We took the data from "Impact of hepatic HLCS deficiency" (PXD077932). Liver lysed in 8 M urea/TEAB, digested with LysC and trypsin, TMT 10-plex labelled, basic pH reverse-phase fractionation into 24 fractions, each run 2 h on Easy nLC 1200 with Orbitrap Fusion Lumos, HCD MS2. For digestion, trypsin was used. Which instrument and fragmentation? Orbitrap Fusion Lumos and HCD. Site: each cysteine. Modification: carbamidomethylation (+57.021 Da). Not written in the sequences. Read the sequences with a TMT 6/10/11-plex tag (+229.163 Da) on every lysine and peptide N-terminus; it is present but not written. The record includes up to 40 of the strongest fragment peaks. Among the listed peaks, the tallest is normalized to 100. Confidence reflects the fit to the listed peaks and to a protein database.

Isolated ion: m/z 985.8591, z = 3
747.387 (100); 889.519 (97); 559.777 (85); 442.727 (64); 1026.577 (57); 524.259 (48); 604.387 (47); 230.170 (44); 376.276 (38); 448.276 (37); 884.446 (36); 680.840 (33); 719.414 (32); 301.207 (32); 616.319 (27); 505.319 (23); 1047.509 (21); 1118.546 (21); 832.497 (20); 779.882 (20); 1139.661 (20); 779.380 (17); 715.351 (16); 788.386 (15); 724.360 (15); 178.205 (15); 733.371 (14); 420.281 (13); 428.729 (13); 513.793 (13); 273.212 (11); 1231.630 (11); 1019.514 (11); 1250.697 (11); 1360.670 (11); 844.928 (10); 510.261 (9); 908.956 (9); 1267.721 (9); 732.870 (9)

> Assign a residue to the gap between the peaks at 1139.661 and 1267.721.
Delta = 128.060; match: glutamine (Q) (residue mass 128.059).

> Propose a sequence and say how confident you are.
AFPSDHYAIESQIQLHGLDVEK (confidence 99%)

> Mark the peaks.
230.170 (cleaved tag), 273.212 (a1), 301.207 (b1), 376.276 (y1), 420.281 (a2), 442.727 (b6^2), 448.276 (b2), 505.319 (y2), 513.793 (y7^2), 524.259 (b7^2), 559.777 (b8^2), 604.387 (y3), 616.319 (b9^2), 680.840 (b10^2), 715.351 (b11-18^2), 719.414 (y4), 724.360 (b11^2), 747.387 (b5), 779.380 (b12-18^2), 779.882 (b12-18^2 13C), 788.386 (b12^2), 832.497 (y5), 844.928 (b13^2), 884.446 (b6), 889.519 (y6), 908.956 (b14^2), 1019.514 (a7), 1026.577 (y7), 1047.509 (b7), 1118.546 (b8), 1139.661 (y8), 1231.630 (b9), 1250.697 (y9-17), 1267.721 (y9), 1360.670 (b10)

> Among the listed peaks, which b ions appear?
b1, b2, b5, b6, b7, b8, b9, b10, b11, b12, b13 and b14.

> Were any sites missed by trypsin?
Zero missed sites.

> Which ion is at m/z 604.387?
Ion: y3. m/z: 604.387. Corresponds to the last 3 residues (VEK), charge 1+.

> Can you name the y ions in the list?
y1, y2, y3, y4, y5, y6, y7, y8 and y9.